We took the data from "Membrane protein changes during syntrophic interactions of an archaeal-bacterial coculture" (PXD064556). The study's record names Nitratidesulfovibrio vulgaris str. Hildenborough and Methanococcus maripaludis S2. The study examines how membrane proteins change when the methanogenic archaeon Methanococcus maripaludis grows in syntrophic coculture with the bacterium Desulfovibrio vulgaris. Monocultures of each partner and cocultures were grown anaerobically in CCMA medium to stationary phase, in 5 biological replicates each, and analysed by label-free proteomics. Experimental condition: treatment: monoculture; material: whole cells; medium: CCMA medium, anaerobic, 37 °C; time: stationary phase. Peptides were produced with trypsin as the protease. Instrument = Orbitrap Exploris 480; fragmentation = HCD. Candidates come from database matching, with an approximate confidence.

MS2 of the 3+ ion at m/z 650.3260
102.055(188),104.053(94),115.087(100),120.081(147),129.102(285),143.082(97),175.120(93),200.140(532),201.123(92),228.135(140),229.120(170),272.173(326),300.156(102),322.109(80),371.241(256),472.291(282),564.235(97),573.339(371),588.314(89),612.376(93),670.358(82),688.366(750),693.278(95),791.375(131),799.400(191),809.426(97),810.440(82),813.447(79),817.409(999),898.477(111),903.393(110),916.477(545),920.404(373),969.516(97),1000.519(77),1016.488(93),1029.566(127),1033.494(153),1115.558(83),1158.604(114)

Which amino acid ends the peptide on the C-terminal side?
Arginine (R).

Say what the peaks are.
175.120 → y1
272.173 → y2
371.241 → y3
472.291 → y4
573.339 → y5
688.366 → y6
817.409 → y7
916.477 → y8
1029.566 → y9
1158.604 → y10
228.135 → b2
920.404 → b8
1033.494 → b9
670.358 → y6-H2O
799.400 → y7-H2O
898.477 → y8-H2O
200.140 → a2
201.123 → int IS
229.120 → int VE
322.109 → int SSM(+15.99)
102.055 → E immonium
104.053 → M immonium

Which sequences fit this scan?
NISSM(+15.99)LEEIVEDTTVPR
Est. probability: 0.99

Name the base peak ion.
Identity of m/z 817.409: y7 - the last 7 residues (EDTTVPR), charge 1+.

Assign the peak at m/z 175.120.
At m/z 175.120 the ion is y1, which denotes the last residue (R), charge 1+.

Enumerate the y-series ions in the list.
y1, y2, y3, y4, y5, y6, y7, y8, y9 and y10.